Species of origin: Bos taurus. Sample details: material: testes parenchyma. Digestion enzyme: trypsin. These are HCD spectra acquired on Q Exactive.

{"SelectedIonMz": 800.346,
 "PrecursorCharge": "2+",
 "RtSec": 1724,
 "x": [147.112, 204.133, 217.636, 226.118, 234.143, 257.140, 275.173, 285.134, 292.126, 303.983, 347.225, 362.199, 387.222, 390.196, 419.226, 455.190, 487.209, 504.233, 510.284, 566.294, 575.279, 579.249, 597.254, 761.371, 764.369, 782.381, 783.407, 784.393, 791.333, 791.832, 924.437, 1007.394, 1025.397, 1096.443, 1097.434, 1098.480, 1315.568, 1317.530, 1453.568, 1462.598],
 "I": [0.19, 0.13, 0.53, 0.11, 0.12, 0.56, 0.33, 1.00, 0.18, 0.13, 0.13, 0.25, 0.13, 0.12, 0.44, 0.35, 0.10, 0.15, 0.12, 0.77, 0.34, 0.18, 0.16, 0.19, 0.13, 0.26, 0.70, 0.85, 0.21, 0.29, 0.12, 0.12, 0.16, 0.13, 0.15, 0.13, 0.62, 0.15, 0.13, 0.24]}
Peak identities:
147.112: y(1)
257.140: a(2)
285.134: b(2)
390.196: y(3)
487.209: y(4)-NH3
504.233: y(4)
575.279: y(5)
761.371: y(7)
791.333: precursor-H2O(2+)
791.832: precursor-NH3(2+)
924.437: y(8)
1007.394: b(9)-H2O
1025.397: b(9)
1096.443: b(10)
1098.480: y(10)
1315.568: y(12)
1453.568: b(13)
1462.598: y(13)
Sequence: HFGC[+57.0215]SSYSVANNEK - 99%
Mods: carbamidomethylation on C4
Formula: C67H98N20O24S
Intensity explained: 43%
Bond coverage: 9 of 13
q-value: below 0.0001
Residues whose order the peaks leave open: G3-C4, S8-V9, N12-E13